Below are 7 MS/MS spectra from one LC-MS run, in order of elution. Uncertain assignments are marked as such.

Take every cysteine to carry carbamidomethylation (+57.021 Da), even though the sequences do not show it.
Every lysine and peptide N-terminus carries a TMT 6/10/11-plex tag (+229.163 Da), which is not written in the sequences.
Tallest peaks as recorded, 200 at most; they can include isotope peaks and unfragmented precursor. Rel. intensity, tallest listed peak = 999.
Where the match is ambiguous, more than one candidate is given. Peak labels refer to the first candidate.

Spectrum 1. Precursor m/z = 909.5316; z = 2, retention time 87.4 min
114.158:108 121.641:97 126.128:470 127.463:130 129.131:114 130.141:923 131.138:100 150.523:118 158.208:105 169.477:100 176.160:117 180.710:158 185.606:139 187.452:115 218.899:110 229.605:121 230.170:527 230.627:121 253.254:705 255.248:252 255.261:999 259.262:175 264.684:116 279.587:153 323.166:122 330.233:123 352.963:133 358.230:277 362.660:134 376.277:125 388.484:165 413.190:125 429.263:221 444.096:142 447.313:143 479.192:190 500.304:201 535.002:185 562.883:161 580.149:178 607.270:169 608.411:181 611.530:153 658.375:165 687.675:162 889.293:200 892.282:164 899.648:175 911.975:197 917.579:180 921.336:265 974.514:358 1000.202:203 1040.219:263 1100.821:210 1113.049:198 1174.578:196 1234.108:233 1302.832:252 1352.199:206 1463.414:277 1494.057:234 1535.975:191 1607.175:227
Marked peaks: [(376.277, "y1"), (447.313, "y2"), (358.230, "b1"), (429.263, "b2"), (500.304, "b3"), (658.375, "b5"), (974.514, "b8"), (330.233, "a1"), (230.170, "intact tag"), (126.128, "reporter"), (129.131, "reporter"), (130.141, "reporter"), (131.138, "reporter")]
Leading candidate: QAASASTQLVNAAK, good
Explained intensity: 27%

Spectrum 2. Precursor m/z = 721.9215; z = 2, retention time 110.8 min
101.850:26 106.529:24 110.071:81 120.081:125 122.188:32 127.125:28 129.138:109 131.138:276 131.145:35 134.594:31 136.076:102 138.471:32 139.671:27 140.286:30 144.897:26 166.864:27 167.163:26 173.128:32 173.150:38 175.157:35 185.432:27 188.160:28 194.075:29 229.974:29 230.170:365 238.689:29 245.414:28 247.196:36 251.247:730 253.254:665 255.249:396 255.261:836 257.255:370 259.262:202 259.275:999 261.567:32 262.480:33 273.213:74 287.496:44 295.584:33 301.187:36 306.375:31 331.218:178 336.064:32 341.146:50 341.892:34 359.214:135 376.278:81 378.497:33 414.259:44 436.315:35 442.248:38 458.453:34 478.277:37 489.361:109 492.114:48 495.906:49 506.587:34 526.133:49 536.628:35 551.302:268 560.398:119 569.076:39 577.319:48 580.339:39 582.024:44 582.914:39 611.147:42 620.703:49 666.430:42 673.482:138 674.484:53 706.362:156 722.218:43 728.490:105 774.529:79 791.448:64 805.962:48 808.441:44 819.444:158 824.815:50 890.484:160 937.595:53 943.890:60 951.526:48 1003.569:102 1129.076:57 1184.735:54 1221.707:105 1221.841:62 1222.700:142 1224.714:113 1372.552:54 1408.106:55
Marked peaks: [(376.278, "y1"), (489.361, "y2"), (560.398, "y3"), (673.482, "y4"), (774.529, "y5"), (937.595, "y6"), (359.214, "b1"), (442.248, "b2-CH4SO"), (706.362, "b4-CH4SO"), (819.444, "b5-CH4SO"), (890.484, "b6-CH4SO"), (1003.569, "b7-CH4SO"), (331.218, "a1"), (136.076, "immonium Y"), (230.170, "intact tag"), (127.125, "reporter"), (129.138, "reporter"), (131.138, "reporter"), (131.145, "reporter"), (674.484, "y4 isotope")]
Leading candidate: EM[Oxidation]YTLALK, good
Explained intensity: 25%

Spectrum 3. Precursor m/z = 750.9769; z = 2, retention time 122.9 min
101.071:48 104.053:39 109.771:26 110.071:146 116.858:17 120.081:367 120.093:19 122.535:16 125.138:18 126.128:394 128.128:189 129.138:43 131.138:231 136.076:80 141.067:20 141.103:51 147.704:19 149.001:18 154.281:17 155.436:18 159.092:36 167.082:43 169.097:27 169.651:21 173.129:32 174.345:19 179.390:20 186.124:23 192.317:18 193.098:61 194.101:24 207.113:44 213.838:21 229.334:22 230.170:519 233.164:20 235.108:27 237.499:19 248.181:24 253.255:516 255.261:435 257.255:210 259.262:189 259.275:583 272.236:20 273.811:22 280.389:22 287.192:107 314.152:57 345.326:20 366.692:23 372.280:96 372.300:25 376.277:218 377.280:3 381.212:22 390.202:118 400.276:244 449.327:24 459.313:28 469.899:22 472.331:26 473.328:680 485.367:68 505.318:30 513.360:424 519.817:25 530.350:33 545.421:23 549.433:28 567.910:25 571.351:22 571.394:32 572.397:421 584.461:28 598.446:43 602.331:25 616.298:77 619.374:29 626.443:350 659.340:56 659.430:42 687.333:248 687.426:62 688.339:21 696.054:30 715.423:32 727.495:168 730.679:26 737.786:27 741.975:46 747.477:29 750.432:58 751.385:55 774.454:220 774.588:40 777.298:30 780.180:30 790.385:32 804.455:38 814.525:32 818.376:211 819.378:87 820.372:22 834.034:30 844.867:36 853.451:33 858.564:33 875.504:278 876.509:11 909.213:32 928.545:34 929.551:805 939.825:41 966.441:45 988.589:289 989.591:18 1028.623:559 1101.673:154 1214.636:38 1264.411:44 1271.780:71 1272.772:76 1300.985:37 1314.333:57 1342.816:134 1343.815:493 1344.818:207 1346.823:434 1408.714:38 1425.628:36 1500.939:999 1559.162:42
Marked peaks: [(376.277, "y1"), (473.328, "y2"), (572.397, "y3"), (687.426, "y4"), (774.454, "y5"), (875.504, "y6"), (988.589, "y7"), (1101.673, "y8"), (287.192, "b1"), (400.276, "b2"), (513.360, "b3"), (626.443, "b4"), (727.495, "b5"), (814.525, "b6"), (929.551, "b7"), (1028.623, "b8"), (372.280, "a2"), (485.367, "a3"), (598.446, "a4"), (741.975, "parent-H2O++"), (1500.939, "parent"), (230.170, "intact tag"), (126.128, "reporter"), (128.128, "reporter"), (129.138, "reporter"), (131.138, "reporter"), (377.280, "y1 isotope"), (876.509, "y6 isotope"), (989.591, "y7 isotope")]
Leading candidate: GLILTSDVPK, firm
Explained intensity: 51%

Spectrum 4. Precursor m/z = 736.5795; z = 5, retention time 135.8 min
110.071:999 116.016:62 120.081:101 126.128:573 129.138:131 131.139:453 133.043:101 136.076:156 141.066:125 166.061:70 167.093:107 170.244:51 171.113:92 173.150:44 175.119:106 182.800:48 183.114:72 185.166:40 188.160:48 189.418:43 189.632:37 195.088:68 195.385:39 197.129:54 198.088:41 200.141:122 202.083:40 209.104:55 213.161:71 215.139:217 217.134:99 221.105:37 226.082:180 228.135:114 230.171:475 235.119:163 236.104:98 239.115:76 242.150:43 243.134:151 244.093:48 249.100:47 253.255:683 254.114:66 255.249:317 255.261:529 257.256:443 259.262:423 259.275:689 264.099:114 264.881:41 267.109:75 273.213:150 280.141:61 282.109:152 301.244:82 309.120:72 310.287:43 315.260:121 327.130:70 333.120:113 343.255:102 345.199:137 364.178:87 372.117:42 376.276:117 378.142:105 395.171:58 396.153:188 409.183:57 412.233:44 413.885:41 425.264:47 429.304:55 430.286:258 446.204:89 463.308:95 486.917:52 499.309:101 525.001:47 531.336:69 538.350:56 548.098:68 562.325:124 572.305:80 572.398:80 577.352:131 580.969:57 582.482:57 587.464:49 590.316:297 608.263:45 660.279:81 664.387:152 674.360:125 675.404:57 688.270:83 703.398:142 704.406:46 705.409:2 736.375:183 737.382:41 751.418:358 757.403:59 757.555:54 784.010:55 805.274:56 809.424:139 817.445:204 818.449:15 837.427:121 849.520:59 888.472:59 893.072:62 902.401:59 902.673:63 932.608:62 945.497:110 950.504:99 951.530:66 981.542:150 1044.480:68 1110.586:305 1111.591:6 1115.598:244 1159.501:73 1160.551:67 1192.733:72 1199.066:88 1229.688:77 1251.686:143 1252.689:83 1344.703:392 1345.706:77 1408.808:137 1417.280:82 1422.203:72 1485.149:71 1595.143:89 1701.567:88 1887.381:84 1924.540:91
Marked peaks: [(175.119, "y1"), (425.264, "y3"), (538.350, "y4"), (981.542, "y8"), (1110.586, "y9"), (1344.703, "y11"), (343.255, "b1"), (430.286, "b2"), (590.316, "b3"), (703.398, "b4"), (817.445, "b5"), (572.305, "b3-H2O"), (315.260, "a1"), (562.325, "a3"), (675.404, "a4"), (378.142, "int HEE-H2O"), (396.153, "int HEE"), (110.071, "immonium H"), (120.081, "immonium F"), (133.043, "immonium C(cam)"), (136.076, "immonium Y"), (230.171, "intact tag"), (126.128, "reporter"), (129.138, "reporter"), (131.139, "reporter"), (704.406, "b4 isotope"), (705.409, "b4 2nd isotope"), (818.449, "b5 isotope"), (1111.591, "y9 isotope"), (1345.706, "y11 isotope")]
Leading candidate: ISCLNLGSNEYHPFTLTSAPHEENLSLHIR, good
Explained intensity: 33%

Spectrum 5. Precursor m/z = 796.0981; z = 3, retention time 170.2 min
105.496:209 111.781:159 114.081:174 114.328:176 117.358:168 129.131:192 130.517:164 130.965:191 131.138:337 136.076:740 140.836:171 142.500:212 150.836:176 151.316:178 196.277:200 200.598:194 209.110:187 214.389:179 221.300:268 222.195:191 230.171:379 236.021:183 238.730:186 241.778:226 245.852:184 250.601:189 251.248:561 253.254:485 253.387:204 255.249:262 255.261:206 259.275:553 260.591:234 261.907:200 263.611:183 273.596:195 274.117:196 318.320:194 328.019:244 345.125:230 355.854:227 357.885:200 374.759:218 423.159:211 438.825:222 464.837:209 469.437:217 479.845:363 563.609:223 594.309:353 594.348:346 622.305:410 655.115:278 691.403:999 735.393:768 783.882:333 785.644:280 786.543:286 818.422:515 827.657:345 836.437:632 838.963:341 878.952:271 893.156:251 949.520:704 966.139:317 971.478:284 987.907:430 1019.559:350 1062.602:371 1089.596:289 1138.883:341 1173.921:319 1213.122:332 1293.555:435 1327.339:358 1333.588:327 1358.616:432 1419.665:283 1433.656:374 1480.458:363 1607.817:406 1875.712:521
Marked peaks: [(594.348, "y3"), (691.403, "y4"), (622.305, "b3"), (735.393, "b4"), (836.437, "b5"), (949.520, "b6"), (1062.602, "b7"), (818.422, "b5-H2O"), (594.309, "a3"), (136.076, "immonium Y"), (230.171, "intact tag"), (129.131, "reporter"), (131.138, "reporter")]
Leading candidate: DNYITILYQNVEPSMK, good
Explained intensity: 26%

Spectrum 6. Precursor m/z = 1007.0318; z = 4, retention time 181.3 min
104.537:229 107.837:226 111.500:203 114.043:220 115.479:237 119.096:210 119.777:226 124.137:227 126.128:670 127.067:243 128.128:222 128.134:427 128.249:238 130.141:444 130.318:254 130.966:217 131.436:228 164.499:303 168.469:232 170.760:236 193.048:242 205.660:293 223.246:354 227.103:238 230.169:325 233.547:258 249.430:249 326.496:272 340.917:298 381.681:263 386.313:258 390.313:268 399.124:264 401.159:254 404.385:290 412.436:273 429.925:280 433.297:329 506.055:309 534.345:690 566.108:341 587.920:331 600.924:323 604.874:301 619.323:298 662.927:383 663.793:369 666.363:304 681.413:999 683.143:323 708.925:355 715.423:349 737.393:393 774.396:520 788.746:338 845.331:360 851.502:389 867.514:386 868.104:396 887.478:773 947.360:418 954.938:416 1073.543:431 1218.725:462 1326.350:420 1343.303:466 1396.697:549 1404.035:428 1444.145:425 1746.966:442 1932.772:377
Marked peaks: [(433.297, "y2"), (534.345, "y3"), (681.413, "y4"), (867.514, "y6"), (774.396, "b6"), (887.478, "b7"), (230.169, "intact tag"), (126.128, "reporter"), (128.128, "reporter"), (128.134, "reporter"), (130.141, "reporter")]
Leading candidate: AGQSNSIIDGSTLIFDKVETNSGSDYSVFTGK, tentative

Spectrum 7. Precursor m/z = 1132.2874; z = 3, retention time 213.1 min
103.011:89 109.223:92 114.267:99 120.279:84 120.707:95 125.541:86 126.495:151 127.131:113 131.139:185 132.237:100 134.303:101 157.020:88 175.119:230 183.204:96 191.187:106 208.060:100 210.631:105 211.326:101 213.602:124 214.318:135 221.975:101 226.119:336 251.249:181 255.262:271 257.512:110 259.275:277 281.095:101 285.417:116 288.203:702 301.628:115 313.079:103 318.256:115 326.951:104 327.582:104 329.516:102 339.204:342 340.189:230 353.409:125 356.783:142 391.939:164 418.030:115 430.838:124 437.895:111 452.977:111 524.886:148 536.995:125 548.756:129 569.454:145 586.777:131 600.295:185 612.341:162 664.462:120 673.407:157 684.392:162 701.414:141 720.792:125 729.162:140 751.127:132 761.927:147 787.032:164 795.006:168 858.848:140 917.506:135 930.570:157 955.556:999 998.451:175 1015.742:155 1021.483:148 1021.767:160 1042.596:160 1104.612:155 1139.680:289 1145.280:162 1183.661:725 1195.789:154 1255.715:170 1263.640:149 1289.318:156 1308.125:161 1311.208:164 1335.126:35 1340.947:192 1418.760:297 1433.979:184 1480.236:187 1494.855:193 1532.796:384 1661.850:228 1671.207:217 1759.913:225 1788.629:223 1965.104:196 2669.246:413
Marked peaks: [(175.119, "y1"), (288.203, "y2"), (955.556, "y8"), (1139.680, "y10"), (1532.796, "y13"), (1759.913, "y15"), (701.414, "b4"), (1183.661, "b9"), (761.927, "b12++"), (684.392, "b4-NH3"), (339.204, "int LPQ"), (340.189, "int PIE"), (127.131, "reporter"), (131.139, "reporter")]
Leading candidate: DSIRPLSANPIELVQDYDALPQLITDLR, good
Explained intensity: 29%

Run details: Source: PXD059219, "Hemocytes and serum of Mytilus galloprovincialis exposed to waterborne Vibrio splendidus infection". Species of origin: Mytilus galloprovincialis. Mediterranean mussels were challenged with waterborne Vibrio splendidus for 24 hours and hemolymph proteomes were compared with unchallenged controls. Hemocytes and serum were analysed separately, each as a TMT 10-plex of 5 control and 5 infected pools, fractionated into 8 high-pH fractions. The proteins were cleaved with trypsin. Spectra were acquired on LTQ Orbitrap Elite.